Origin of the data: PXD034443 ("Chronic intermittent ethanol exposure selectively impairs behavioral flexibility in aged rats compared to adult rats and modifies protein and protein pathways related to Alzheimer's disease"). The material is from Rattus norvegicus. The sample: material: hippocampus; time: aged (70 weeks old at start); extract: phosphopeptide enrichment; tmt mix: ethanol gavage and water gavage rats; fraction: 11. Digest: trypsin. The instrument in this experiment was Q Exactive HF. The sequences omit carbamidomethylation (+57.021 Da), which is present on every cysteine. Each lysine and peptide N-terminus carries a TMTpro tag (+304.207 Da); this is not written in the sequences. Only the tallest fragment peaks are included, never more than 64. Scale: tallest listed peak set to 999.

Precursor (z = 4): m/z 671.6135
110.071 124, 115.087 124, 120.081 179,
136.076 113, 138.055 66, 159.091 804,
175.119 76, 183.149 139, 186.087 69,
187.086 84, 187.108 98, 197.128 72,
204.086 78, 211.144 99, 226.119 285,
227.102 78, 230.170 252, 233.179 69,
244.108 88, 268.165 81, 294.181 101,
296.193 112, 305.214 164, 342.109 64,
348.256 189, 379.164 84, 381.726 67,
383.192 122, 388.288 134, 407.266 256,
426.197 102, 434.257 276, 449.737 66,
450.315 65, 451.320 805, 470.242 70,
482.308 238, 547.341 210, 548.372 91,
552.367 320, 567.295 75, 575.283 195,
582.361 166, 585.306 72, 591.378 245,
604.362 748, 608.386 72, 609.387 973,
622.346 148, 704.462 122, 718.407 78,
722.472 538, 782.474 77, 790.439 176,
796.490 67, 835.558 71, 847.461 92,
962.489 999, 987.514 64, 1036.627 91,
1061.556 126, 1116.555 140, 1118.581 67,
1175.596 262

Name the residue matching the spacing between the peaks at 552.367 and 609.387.
Gap 57.020: glycine (G), residue mass 57.021.

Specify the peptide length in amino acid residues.
Peptide length = 21 residues.

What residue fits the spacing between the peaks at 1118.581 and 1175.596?
The peaks are 57.015 apart, matching glycine (G) with residue mass 57.021.

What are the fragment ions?
451.320 → y1
552.367 → y2
609.387 → y3
722.472 → y4
835.558 → y5
1036.627 → y8
434.257 → b1
547.341 → b2
604.362 → b3
790.439 → b4
847.461 → b5
962.489 → b6
1061.556 → b7
1118.581 → b8
1175.596 → b9
591.378 → y3-H2O
296.193 → y3-H2O 2+
704.462 → y4-H2O
186.087 → internal GQ
244.108 → internal GW
159.091 → W immonium
305.214 → cleaved tag

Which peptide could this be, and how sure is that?
EIGWGDVGGWTGQGGSILGTK
Reliability: 99%
Next best: none found

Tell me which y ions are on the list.
y1, y2, y3, y4, y5 and y8.

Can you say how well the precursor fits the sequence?
That is an error of -0.5 ppm, since the calculated m/z is 671.6138.

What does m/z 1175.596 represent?
m/z 1175.596 is identified as b9, representing the first 9 residues (EIGWGDVGG), charge 1+.